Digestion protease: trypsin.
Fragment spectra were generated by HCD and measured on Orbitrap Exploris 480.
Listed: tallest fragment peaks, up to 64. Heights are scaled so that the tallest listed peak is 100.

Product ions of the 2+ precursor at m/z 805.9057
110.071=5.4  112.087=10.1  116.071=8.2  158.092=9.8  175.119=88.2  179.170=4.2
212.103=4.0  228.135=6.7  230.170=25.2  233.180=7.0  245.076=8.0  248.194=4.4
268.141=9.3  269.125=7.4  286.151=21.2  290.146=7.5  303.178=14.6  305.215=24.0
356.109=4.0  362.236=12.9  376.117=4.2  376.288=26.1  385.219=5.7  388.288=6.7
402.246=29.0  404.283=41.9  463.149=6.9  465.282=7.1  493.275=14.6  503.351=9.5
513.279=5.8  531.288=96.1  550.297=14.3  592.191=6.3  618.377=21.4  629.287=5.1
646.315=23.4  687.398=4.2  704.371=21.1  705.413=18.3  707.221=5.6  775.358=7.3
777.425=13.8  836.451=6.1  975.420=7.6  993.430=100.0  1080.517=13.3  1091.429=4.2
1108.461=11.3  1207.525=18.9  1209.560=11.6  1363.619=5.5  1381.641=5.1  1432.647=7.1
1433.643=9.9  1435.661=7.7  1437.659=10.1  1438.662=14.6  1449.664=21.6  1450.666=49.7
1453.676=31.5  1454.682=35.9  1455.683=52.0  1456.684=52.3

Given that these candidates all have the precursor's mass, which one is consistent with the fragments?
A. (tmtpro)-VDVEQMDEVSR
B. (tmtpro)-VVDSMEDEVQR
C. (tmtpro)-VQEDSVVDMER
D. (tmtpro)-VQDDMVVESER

B, sequence (tmtpro)-VVDSMEDEVQR.

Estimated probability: 99%
Matched peaks:
- immonium R-17, 112.087
- y_1-17, 158.092
- y_1, 175.119
- internal VQ, 228.135
- internal ED, 245.076
- y_2-17, 286.151
- y_2, 303.178
- intact tag, 305.215
- internal MED, 376.117
- a_1, 376.288
- y_3-17, 385.219
- y_3, 402.246
- b_1, 404.283
- internal DSME, 463.149
- b_2, 503.351
- y_4-18, 513.279
- y_4, 531.288
- b_3, 618.377
- y_5-17, 629.287
- y_5, 646.315
- b_4-18, 687.398
- b_4, 705.413
- y_6, 775.358
- b_5, 836.451
- y_8-18, 975.420
- y_8, 993.430
- b_7, 1080.517
- y_9-17, 1091.429
- y_9, 1108.461
- y_10, 1207.525
- b_8, 1209.560